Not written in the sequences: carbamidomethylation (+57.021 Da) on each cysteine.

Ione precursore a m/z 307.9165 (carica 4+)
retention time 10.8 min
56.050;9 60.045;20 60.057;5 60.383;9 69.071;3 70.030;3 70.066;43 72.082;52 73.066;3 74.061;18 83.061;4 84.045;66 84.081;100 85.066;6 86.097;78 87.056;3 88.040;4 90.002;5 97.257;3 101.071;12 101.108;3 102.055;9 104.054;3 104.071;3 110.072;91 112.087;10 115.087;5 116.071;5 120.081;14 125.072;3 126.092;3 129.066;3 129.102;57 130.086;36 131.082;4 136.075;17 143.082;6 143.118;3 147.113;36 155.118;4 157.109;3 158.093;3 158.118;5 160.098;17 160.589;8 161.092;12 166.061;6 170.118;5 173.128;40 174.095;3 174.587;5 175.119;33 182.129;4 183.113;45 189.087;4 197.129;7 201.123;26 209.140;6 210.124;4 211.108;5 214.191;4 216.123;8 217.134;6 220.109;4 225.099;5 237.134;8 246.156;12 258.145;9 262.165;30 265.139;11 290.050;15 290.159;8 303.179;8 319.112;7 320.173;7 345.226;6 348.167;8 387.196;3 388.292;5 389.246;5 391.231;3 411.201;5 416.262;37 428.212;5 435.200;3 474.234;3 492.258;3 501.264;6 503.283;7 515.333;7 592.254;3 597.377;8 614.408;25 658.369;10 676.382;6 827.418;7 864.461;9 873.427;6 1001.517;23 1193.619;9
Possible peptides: {"QVHSTERPFK": "98%"}
Mods: none | Elemental formula: C54H85N17O16 | Calculated mass: 1227.6360 Da | Mass error: +0.7 ppm | Cleavages seen: 5 of 9 | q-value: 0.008
Peak identities:
  60.045 immonium S
  70.066 immonium P
  72.082 immonium V
  74.061 y(1) 2+
  84.045 immonium E-H2O
  84.081 immonium K-NH3
  101.071 a(1)
  101.108 immonium K
  102.055 immonium E
  110.072 immonium H
  112.087 immonium R-NH3
  120.081 immonium F
  129.102 y(1)-H2O
  130.086 y(1)-NH3
  147.113 y(1)
  174.095 b(3)-H2O 2+
  174.587 b(3)-NH3 2+
  210.124 b(2)-H2O
  211.108 b(2)-NH3
  348.167 b(3)-NH3
  391.231 y(3)
  411.201 b(7)-NH3 2+
  435.200 b(4)-NH3
  474.234 STER internal
  492.258 y(8)-H2O 2+
  501.264 y(8) 2+
  658.369 y(5)-H2O
  676.382 y(5)
  864.461 y(7)
  1001.517 y(8)

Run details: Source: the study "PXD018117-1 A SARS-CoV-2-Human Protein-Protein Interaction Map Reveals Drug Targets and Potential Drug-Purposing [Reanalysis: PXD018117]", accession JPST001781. Affinity-purification mass spectrometry was used to map physical interactions between 26 SARS-CoV-2 proteins, used as baits, and human host proteins in cultured human cells, to find druggable host factors. Digest: trypsin. The mass spectrometer was Q Exactive Plus.